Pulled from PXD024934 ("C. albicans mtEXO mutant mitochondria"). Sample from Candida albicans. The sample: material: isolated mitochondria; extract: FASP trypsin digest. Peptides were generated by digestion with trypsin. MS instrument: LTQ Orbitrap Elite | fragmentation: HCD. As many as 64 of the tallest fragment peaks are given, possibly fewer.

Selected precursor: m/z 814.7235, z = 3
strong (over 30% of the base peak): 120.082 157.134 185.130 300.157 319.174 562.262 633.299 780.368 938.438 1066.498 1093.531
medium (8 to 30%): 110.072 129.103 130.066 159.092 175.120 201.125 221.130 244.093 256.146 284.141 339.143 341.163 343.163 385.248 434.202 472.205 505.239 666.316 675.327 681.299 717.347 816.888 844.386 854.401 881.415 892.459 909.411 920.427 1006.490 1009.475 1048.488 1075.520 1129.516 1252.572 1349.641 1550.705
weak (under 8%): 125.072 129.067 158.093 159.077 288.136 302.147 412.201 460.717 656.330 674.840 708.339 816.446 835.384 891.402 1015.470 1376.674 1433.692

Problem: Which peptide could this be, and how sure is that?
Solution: LADLNEVHGGSPWGAGTFAGADGSR (0.99)

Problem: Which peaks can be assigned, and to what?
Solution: y7 (633.30), y6 (562.26), y3 (319.17), y10 (938.44), y8 (780.37), b3 (300.16), y12 (1066.50), a2 (157.13), b2 (185.13), Imm-F (120.08), b11 (1093.53), y9 (881.42), y11 (1009.48), Imm-H (110.07), internal PW (284.14), b11-H2O (1075.52), y1 (175.12), internal PW-CO (256.15), y14 (1349.64), y4 (434.20), y12-H2O (1048.49), b14^2 (717.35), y18^2 (844.39), y5 (505.24), internal PWG (341.16), Imm-W (159.09), internal HGGS (339.14), y10-H2O (920.43), internal NE (244.09), b8 (892.46), y17 (1550.71), internal DLN (343.16), y14-H2O^2 (666.32), y23^2 (1129.52), y13 (1252.57), internal DLNE (472.21), b14-H2O^2 (708.34), b13 (1376.67), y1-NH3 (158.09), internal PWGA (412.20), y10-H2O^2 (460.72), internal GT (159.08), y3-NH3 (302.15), b14 (1433.69), internal GA (129.07), y21^2 (1015.47), y18-H2O^2 (835.38), b6 (656.33)

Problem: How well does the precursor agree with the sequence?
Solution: The theoretical value, m/z 814.7193, yields a relative error of +5.2 ppm.

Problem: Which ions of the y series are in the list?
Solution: y1, y3, y4, y5, y6, y7, y8, y9, y10, y11, y12, y13, y14, y17, y18, y21 and y23.

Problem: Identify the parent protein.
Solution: NAD(P)H quinone oxidoreductase PST2 (PST2, Q59Y37), residues 151 to 175.

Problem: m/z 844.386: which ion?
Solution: The ion at m/z 844.386 is y18^2, corresponding to the last 18 residues (HGGSPWGAGTFAGADGSR), charge 2+.